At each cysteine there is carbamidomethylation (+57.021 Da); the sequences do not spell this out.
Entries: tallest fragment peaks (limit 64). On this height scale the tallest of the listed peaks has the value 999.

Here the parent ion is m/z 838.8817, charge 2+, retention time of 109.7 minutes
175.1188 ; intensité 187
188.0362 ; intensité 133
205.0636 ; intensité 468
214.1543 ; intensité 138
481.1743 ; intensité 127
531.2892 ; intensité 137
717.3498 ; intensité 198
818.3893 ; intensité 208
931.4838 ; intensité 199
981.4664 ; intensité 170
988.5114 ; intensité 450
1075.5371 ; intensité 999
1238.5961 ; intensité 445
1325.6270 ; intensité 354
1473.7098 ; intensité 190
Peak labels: y1 +R at 175.1188 | y4 +QVE at 531.2892 | y6 +AD at 717.3498 | y7 +T at 818.3893 | y8 +L at 931.4838 | y9 +G at 988.5114 | y10 +S at 1075.5371 | y11 +Y at 1238.5961 | y12 +S at 1325.6270 | b2 +GM(ox) at 205.0636
Proposed sequence: GM(ox)FSYSGLTADQVER [99%]
Mods: oxidation on M2 | Calculated mass: 1675.7512 Da | Error: -1.4 ppm | Matched intensity: 83% | Protein match: Aspartate aminotransferase (aspC, P72173) | Location: 348-362 | Neutral mass: 1675.749 Da | Order not shown by the fragments: G1-M2, A10-D11, Q12-E14

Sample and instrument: Species of origin: Pseudomonas aeruginosa PAO1. Conditions of this sample: material: cells; medium: M9 minimal medium; time: 16 h (mid-log phase). Proteins were cut into peptides with trypsin. Analysis was carried out on Q Exactive.